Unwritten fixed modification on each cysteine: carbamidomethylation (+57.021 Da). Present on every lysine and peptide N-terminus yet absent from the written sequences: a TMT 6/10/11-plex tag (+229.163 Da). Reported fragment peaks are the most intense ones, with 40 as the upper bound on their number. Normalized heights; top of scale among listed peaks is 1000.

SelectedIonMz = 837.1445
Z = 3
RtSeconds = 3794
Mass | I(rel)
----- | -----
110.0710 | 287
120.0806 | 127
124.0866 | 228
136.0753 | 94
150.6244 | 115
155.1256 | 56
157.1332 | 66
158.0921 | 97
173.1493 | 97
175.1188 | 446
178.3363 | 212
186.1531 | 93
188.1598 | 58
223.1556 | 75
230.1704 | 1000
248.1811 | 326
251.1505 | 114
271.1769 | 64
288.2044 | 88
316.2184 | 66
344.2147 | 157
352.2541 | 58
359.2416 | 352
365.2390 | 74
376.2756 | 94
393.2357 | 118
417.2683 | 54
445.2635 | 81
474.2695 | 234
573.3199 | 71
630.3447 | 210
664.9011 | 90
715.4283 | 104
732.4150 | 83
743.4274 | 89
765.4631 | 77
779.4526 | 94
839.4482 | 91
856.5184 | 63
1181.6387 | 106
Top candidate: NTQGILKDTQIHLDDALR
P(correct): 0.50
Other candidates: NTQGILKDTQLHLDDAIR (prob. 0.50)
I/L variants: identical fragment masses.
Precursor neutral mass: 2508.412 Da
Interpreted peaks, assuming the first: 175.1188 is y1, 288.2044 is y2, 359.2416 is y3, 474.2695 is y4, 839.4482 is y7, 1181.6387 is y10, 344.2147 is b1, 445.2635 is b2, 573.3199 is b3, 630.3447 is b4, 743.4274 is b5, 856.5184 is b6, 664.9011 is b8^2, 715.4283 is b9^2, 779.4526 is b10^2, 158.0921 is y1-NH3, 271.1769 is y2-NH3, 316.2184 is a1, 417.2683 is a2, 223.1556 is internal IH-CO, 251.1505 is internal IH, 110.0710 is imm H, 230.1704 is cleaved tag

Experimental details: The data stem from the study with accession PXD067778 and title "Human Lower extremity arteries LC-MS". The biological material was derived from Homo sapiens. Sample conditions: material: lower extremity artery. Enzyme: trypsin. Instrument = TripleTOF 5600; fragmentation = HCD.